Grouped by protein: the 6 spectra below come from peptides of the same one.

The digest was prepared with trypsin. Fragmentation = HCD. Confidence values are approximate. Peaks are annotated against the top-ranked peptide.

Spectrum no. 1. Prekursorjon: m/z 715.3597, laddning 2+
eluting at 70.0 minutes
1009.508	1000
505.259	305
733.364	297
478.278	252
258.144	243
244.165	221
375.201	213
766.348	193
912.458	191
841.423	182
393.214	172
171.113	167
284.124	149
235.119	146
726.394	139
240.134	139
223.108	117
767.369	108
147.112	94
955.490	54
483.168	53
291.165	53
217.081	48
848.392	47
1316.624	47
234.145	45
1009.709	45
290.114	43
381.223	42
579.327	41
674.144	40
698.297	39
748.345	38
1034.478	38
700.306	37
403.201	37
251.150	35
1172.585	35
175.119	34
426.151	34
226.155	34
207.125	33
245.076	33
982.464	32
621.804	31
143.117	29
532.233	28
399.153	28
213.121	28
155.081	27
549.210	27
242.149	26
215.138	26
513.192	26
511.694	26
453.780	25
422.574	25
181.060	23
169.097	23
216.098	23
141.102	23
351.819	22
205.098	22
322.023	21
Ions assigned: int. PA-CO 141.102 | a2+ 143.117 | y1+ 147.112 | int. PA 169.097 | b2+ 171.113 | int. PH-CO 207.125 | y2-H2O+ 226.155 | int. PH 235.119 | b3-H2O+ 240.134 | y2+ 244.165 | b3+ 258.144 | int. PAD 284.124 | y3+ 381.223 | b4-H2O+ 403.201 | y4+ 478.278 | y9++ 505.259 | y5+ 579.327 | y6+ 726.394 | y7+ 841.423 | y8+ 912.458 | y9+ 1009.508 | y10+ 1172.585 | y12+ 1316.624
Possible identities:
1) IGSYPADFTPHPK (99%)

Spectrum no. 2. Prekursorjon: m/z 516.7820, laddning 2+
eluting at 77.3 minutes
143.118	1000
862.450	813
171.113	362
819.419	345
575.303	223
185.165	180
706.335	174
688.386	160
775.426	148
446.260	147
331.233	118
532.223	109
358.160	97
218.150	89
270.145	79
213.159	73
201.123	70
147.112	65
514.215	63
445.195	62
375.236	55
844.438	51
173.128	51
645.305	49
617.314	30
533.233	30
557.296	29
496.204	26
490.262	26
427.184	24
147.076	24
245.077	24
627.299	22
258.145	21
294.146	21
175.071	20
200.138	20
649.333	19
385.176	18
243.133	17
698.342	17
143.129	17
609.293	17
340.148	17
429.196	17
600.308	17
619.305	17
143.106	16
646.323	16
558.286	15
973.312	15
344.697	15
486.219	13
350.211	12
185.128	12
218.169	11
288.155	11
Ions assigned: a2+ 143.118 | int. SS-CO 147.076 | y1+ 147.112 | b2+ 171.113 | int. SS 175.071 | int. LA 185.128 | y2-H2O+ 200.138 | y2-NH3+ 201.123 | y2+ 218.150 | int. IE 243.133 | int. ED 245.077 | b3+ 258.145 | y5++ 288.155 | y3+ 331.233 | int. IED-H2O 340.148 | y6++ 344.697 | int. IED 358.160 | int. EDLA 429.196 | int. SIED 445.195 | y4+ 446.260 | y5-H2O+ 557.296 | y5+ 575.303 | y6+ 688.386 | y7+ 775.426 | y8-H2O+ 844.438 | y8+ 862.450
Possible identities:
1) AVSSIEDLAK (99%)

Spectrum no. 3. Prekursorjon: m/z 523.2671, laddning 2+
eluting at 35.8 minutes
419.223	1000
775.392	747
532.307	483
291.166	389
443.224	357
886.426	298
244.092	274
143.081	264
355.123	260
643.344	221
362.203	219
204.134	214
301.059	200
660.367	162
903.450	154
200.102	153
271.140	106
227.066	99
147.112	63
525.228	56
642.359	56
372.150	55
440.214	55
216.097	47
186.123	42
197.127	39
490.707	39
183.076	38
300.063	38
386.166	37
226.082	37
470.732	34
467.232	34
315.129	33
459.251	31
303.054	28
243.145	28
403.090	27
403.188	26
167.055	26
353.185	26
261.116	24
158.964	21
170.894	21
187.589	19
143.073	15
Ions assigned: b2+ 143.081 | y1+ 147.112 | y2-H2O+ 186.123 | int. AQ 200.102 | y2+ 204.134 | int. GAS 216.097 | a3+ 243.145 | int. QD 244.092 | b3+ 271.140 | y3+ 291.166 | int. AQD 315.129 | y4+ 362.203 | int. QDQ 372.150 | b4+ 386.166 | y5+ 419.223 | y9-H2O++ 443.224 | y6+ 532.307 | y7-H2O+ 642.359 | y7-NH3+ 643.344 | y7+ 660.367 | y8+ 775.392 | y9-NH3+ 886.426 | y9+ 903.450
Possible identities:
1) AAQDQIGASGK (99%)

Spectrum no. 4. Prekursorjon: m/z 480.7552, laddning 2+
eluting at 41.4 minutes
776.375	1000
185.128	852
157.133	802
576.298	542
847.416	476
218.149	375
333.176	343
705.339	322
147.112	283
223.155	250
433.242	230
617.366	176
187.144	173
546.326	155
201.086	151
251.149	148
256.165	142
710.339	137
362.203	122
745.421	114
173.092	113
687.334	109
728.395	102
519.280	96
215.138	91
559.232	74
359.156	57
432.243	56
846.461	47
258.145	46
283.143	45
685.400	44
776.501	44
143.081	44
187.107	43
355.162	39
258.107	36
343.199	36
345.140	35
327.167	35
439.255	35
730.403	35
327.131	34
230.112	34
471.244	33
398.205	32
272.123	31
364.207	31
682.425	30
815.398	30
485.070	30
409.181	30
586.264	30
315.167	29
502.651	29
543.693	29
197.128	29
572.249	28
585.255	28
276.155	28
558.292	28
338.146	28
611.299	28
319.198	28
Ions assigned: int. AA 143.081 | y1+ 147.112 | a2+ 157.133 | int. AE-CO 173.092 | b2+ 185.128 | int. SV 187.107 | int. AE 201.086 | y2+ 218.149 | b3+ 256.165 | int. AEG 258.107 | int. AAE 272.123 | y3-H2O+ 315.167 | y3+ 333.176 | int. AEGS 345.140 | int. GSVD 359.156 | y4+ 432.243 | y5+ 519.280 | y6-H2O+ 558.292 | y6+ 576.298 | y7-H2O+ 687.334 | y7+ 705.339 | y8+ 776.375 | y9+ 847.416
Possible identities:
1) LAAEGSVDAK (99%)
Further peaks fit a co-eluting peptide: LTQAIASQK, charge 2, m/z 480.28; its peaks: b2+ 215.138 | b3+ 343.199 | y3+ 362.203 | y4+ 433.242 | y5+ 546.326 | y7+ 745.421 | y8+ 846.461

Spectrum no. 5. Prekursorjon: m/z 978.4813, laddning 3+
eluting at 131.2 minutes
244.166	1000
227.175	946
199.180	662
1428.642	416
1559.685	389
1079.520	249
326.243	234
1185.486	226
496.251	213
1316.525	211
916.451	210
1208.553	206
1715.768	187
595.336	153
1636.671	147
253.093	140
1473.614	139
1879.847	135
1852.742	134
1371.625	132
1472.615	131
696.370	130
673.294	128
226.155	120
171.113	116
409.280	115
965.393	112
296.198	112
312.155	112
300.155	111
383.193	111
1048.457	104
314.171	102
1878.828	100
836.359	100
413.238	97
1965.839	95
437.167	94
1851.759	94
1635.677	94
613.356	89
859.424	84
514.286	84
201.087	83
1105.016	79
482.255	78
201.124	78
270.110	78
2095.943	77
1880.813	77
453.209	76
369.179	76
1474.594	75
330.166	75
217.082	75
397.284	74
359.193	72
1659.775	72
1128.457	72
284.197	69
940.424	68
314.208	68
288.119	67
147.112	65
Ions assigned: y1+ 147.112 | int. VA 171.113 | a2+ 199.180 | int. AE 201.087 | int. SI 201.124 | int. ES 217.082 | y2-H2O+ 226.155 | b2+ 227.175 | y2+ 244.166 | int. HD 253.093 | int. AES-H2O 270.110 | int. LVA 284.197 | int. AES 288.119 | int. SIL-H2O 296.198 | int. VAE 300.155 | int. ESI-H2O 312.155 | int. SIL 314.208 | b3+ 326.243 | int. ESI 330.166 | y3+ 359.193 | b4+ 397.284 | int. LVAE 413.238 | int. SEYG 437.167 | int. TVHD 453.209 | y4+ 496.251 | b6-H2O+ 595.336 | b6+ 613.356 | y6+ 696.370 | y7+ 859.424 | y8+ 916.451 | y9+ 1079.520 | y10+ 1208.553 | y11+ 1371.625 | y12+ 1428.642 | y13+ 1559.685 | y15+ 1715.768 | y16+ 1878.828
Possible identities:
1) LLVAESILSEYGVMGYEYGYTVHDPK (99%)

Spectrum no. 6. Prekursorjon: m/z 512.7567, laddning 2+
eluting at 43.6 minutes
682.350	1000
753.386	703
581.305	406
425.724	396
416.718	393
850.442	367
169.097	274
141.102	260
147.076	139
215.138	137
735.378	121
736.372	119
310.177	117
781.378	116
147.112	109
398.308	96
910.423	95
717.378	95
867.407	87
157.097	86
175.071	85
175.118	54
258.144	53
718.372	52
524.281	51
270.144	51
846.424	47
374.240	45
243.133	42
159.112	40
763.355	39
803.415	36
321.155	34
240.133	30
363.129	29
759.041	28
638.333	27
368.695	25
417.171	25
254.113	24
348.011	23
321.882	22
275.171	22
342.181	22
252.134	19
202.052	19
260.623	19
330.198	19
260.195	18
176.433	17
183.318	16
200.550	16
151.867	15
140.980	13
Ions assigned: int. PA-CO 141.102 | a2+ 147.076 | int. PA 169.097 | b2+ 175.071 | y1+ 175.118 | int. PAT-H2O 252.134 | b3-H2O+ 254.113 | int. PAT 270.144 | y2-NH3+ 321.155 | y8-H2O++ 416.718 | y8++ 425.724 | y4+ 524.281 | y5+ 581.305 | y6+ 682.350 | y7-H2O+ 735.378 | y7+ 753.386 | y8+ 850.442
Possible identities:
1) SSPATGSVYR (99%)

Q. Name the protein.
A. oxoglutarate dehydrogenase (succinyl-transferring) (B9G79_05650, A0A1Z3N6K0, Bdellovibrio bacteriovorus).

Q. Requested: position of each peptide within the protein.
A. AAQDQIGASGK (300-310), LAAEGSVDAK (454-463), IGSYPADFTPHPK (530-542), LLVAESILSEYGVMGYEYGYTVHDPK (620-645), AVSSIEDLAK (755-764), SSPATGSVYR (877-886).

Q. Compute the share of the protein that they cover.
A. A total of 80 of 901 residues (9%).